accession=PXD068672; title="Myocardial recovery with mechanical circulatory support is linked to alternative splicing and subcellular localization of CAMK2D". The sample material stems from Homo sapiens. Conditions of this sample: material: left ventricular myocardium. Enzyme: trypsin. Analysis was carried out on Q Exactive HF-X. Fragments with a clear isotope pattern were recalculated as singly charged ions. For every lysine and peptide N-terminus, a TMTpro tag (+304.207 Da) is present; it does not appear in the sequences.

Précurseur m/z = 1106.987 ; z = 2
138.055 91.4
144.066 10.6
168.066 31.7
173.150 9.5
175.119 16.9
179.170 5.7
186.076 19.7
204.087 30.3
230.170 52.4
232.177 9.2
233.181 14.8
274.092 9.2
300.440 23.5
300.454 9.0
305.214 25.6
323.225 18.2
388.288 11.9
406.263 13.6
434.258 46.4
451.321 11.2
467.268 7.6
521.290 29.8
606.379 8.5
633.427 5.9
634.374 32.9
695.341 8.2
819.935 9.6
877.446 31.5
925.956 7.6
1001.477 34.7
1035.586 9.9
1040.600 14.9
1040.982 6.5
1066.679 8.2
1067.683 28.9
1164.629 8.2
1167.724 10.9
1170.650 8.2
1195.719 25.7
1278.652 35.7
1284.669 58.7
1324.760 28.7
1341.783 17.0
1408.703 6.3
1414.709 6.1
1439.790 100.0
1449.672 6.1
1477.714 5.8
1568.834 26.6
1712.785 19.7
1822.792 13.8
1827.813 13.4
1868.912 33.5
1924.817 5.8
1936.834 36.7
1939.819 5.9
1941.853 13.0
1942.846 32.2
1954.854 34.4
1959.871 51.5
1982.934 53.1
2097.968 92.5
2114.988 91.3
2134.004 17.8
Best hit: ESLKEEDES[Phospho]DDDN - confident, 99%
Formula: C74[13C]14H140N17[15N]4O42P; Intensity explained: 27%; From protein: Proteasome subunit alpha type-3 (PSMA3, P25788); Location: 242-254
Explained peaks: 305.21: whole tag, 406.26: a1, 434.26: b1, 521.29: b2, 606.38: a3, 633.43: internal SLK, 634.37: b3, 1066.68: b4, 1167.72: a5, 1195.72: b5, 1324.76: b6, 1439.79: b7, 1568.83: b8, 1982.93: b12-98